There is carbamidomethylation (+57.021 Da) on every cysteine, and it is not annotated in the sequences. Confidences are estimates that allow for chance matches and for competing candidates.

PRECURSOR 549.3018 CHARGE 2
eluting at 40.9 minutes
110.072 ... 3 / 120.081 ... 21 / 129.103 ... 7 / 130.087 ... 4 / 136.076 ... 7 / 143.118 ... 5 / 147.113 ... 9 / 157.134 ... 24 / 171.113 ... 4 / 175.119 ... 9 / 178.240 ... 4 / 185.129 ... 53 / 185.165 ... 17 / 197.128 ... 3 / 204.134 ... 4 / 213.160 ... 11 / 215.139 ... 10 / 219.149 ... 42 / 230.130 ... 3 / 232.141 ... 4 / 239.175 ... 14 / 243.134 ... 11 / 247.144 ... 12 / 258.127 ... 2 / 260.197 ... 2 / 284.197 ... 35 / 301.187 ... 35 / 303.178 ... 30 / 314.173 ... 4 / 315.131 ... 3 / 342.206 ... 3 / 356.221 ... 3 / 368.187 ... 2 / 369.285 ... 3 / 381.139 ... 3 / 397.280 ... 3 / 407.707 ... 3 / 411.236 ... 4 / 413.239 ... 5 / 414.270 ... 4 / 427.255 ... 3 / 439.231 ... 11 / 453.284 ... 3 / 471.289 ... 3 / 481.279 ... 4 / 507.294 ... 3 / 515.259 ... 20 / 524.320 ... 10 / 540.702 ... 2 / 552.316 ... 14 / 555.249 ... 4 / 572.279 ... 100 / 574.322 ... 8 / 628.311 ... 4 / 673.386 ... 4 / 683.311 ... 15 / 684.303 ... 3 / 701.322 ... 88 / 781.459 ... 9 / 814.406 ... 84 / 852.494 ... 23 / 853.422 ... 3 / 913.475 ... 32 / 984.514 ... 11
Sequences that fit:
1) LAVLEGPDAGR (0.99)
Modified residues: none
Calculated mass: 1096.5877 Da
Order taken from the database: P7-D8
Peak identities: 143.118 is internal-AV-CO, 157.134 is a2, 171.113 is internal-AV, 175.119 is y1, 185.129 is b2, 185.165 is internal-VL-CO, 213.160 is internal-VL, 215.139 is internal-LE-CO, 232.141 is y2, 243.134 is internal-LE, 284.197 is b3, 303.178 is y3, 369.285 is a4, 397.280 is b4, 407.707 is y8²⁺, 413.239 is internal-AVLE, 515.259 is y5, 555.249 is y6-NH3, 572.279 is y6, 683.311 is y7-H2O, 701.322 is y7, 814.406 is y8, 913.475 is y9, 984.514 is y10
Likely interfering peptide: FVAGGGPVIPGK/2 at m/z 549.82, with 147.113 is y1, 204.134 is y2, 247.144 is b2, 301.187 is y3, 414.270 is y4, 781.459 is y9, 852.494 is y10

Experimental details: Derived from Moorella thermoacetica ATCC 39073. The sample: strain: ATCC 39073. The protease here was trypsin. Spectra were acquired by HCD fragmentation; the instrument was Orbitrap Fusion Lumos.